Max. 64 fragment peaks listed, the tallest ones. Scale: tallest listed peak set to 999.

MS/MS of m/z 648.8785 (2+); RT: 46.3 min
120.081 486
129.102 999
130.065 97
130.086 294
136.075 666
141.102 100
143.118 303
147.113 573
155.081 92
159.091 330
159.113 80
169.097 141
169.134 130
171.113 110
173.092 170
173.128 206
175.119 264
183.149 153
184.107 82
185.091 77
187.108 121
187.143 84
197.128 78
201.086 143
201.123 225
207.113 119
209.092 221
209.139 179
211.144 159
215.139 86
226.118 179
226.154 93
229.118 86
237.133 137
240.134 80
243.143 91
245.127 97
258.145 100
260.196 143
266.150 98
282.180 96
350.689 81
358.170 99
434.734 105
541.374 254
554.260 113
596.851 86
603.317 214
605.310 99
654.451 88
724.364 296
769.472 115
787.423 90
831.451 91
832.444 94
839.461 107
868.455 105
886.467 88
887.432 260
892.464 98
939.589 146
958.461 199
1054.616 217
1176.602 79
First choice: NKDGIDIPALLK 0.99
Mods: none | Calculated monoisotopic mass: 1295.7449 Da | Error: -1.9 ppm | Share of listed intensity explained: 29% | Backbone bonds with an ion: 7 of 11 | Stretches of unproven order: N1-K2, G4-I5, P8-L10
Labelled peaks:
m/z 147.113: y1
m/z 260.196: y2
m/z 541.374: y5
m/z 654.451: y6
m/z 769.472: y7
m/z 939.589: y9
m/z 1054.616: y10
m/z 243.143: b2
m/z 358.170: b3
m/z 129.102: y1-H2O
m/z 130.086: y1-NH3
m/z 226.118: b2-NH3
Further peaks fit a co-eluting peptide: M[+15.9949]KVEVPVSVAYGLYSER, charge 3, m/z 648.34; its peaks: y1 175.119, b5 603.317, y6 724.364, b8 886.467, y8 958.461

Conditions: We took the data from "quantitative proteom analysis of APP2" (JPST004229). Derived from Arabidopsis thaliana. The protease used was trypsin. Run on Orbitrap Exploris 480, fragmented with HCD.